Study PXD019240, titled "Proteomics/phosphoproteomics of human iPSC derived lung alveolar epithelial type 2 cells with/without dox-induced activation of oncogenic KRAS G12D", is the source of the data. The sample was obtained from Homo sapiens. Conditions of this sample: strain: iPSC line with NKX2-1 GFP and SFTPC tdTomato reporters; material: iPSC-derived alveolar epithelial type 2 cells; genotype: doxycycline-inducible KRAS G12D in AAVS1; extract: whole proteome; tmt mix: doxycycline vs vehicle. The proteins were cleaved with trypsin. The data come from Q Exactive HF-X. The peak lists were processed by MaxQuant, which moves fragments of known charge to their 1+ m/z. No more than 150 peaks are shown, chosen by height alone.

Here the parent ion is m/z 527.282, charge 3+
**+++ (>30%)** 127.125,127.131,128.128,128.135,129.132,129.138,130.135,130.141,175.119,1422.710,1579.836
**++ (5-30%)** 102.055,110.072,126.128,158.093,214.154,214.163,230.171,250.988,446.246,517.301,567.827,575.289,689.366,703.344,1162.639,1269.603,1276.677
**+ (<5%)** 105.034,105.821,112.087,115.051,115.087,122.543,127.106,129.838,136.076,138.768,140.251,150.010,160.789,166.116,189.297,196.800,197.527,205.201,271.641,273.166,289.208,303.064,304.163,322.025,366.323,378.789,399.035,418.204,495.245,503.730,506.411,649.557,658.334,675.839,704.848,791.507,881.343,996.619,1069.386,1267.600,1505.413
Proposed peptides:
  [TMT6plex]-SEETK[TMT6plex]ENER, probability 0.99
Bonds covered: 6 of 8
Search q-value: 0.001
Protein: Complement C3 (C3, Q2UVX4)
Neutral mass: 1578.824 Da
Peaks accounted for:
y1 +R 175.119
y2 +E 304.163
y3 +N 418.204
b2 +[TMT6plex]-SE 446.246
b3 +E 575.289
b5 2+ +TK[TMT6plex] 517.301
b6 +E 1162.639
b7 +N 1276.677
y1-NH3 158.093
a1 289.208
prec 1579.836
imm. E 102.055
imm. R-NH3 112.087
tag ion 230.171
reporter 126.128
reporter 127.125
reporter 127.131
reporter 128.128
reporter 128.135
reporter 129.132
reporter 129.138
reporter 130.135
reporter 130.141